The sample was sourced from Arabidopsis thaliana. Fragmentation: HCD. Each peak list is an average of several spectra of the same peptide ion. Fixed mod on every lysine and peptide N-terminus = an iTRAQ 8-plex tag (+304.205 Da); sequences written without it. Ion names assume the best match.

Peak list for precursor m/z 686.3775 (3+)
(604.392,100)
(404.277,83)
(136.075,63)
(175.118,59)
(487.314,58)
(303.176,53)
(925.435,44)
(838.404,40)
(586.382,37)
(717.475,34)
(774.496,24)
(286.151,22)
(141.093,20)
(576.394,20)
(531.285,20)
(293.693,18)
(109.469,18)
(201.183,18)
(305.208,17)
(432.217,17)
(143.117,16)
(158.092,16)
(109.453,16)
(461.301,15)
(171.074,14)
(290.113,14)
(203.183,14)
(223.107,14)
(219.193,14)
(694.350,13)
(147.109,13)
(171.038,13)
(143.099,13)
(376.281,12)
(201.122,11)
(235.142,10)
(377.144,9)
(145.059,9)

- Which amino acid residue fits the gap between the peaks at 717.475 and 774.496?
  Between the peaks lies a gap of 57.021, matching glycine (G), for which the residue mass is 57.021.

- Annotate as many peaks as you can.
  136.075 = imm Y | 145.059 = internal SG | 158.092 = y1-17 | 175.118 = y1 | 201.122 = internal TV | 286.151 = y2-17 | 303.176 = y2 | 305.208 = whole tag | 376.281 = a1 | 404.277 = b1 | 432.217 = y3 | 487.314 = b2-18 | 531.285 = y4 | 576.394 = a3 | 586.382 = b3-18 | 604.392 = b3 | 694.350 = y5 | 717.475 = b4 | 774.496 = b5 | 838.404 = y7 | 925.435 = y8

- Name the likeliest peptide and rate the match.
  VTVLGTSGLSGSYVEQR
Confidence in the match: near certain